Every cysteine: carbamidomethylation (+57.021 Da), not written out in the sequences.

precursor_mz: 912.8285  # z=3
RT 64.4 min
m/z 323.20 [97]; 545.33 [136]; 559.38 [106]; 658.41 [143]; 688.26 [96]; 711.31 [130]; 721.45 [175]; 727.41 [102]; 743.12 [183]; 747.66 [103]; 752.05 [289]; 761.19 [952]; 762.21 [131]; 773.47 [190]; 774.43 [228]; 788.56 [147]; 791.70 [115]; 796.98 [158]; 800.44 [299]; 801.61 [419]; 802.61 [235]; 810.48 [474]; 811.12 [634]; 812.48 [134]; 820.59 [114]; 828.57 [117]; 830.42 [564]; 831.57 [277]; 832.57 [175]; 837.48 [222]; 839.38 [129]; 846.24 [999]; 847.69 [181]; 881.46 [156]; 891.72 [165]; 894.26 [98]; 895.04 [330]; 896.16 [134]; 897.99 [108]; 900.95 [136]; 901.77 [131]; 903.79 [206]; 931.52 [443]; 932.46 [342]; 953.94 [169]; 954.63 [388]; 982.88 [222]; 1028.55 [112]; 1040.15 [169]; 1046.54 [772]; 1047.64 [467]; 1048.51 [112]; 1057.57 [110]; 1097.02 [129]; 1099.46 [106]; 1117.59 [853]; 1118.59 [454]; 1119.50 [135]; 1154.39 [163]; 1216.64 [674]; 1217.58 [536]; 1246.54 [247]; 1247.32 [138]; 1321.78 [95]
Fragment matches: {"y5": 545.33, "y6": 658.41, "y7": 773.47, "y8": 830.42, "y9": 931.52, "y10": 1046.54, "y11": 1117.59, "y12": 1216.64, "b7": 800.44, "b12^2": 711.31, "b13^2": 761.19, "b14^2": 810.48, "b15^2": 846.24, "b16^2": 903.79, "b17^2": 953.94, "b18^2": 982.88, "b19^2": 1040.15, "y8-H2O": 812.48, "y10-H2O": 1028.55, "b13-H2O^2": 752.05, "b5 or y11^2": 559.38, "b14-H2O^2 or y22-H2O^3": 801.61, "y21^2 or b21^2": 1154.39, "y8 M+1": 831.57, "y10 M+1": 1047.64, "y11 M+1": 1118.59, "y12 M+1": 1217.58}
Peptide matches:
#1 TSKLEQLKQYTTVVADTGDLDAIAR - confident
Modifications: none | Monoisotopic mass: 2735.4341 Da | Precursor mass error: +10.8 ppm | Share of listed intensity explained: 62% | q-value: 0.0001 | Observed mass: 2735.464 Da | Residues whose order the peaks leave open: T1-L7, K8-T12, D21-R25

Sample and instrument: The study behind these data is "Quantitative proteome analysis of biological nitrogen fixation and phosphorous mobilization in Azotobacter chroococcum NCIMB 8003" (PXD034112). Conditions of this sample: organism: Azotobacter chroococcum; strain: NCIMB 8003; material: cells. Digested with trypsin. Fragment spectra were generated by CID and measured on Orbitrap Fusion. Fragment masses are of low resolution, good to about 0.5 m/z.